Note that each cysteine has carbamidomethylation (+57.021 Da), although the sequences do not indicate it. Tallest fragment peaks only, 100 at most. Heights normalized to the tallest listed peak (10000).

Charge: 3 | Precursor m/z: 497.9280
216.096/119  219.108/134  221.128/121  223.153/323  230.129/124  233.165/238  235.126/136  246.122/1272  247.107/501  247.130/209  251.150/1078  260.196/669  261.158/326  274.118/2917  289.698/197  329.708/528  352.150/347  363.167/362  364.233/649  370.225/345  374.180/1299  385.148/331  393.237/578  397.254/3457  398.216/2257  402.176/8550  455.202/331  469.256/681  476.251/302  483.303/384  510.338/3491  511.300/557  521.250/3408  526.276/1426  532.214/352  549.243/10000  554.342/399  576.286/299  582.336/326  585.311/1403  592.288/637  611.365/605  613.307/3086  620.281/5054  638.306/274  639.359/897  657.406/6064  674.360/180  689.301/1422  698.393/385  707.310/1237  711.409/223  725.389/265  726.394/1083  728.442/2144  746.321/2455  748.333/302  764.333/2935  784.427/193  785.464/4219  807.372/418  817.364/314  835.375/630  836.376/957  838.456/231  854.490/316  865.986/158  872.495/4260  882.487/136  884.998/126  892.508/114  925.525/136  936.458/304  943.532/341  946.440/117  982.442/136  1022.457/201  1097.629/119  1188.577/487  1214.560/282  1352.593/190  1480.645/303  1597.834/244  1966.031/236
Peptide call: unknown
Precursor neutral mass: 1490.762 Da

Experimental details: The origin of the sample is Mus musculus. Sample details: treatment: proximity-dependent biotinylation of Lima1 interactors; extract: anti-biotin antibody enrichment of biotinylated peptides. Digestion: trypsin. These spectra were measured on timsTOF Pro. The peak lists were processed by MaxQuant, which moves fragments of known charge to their 1+ m/z.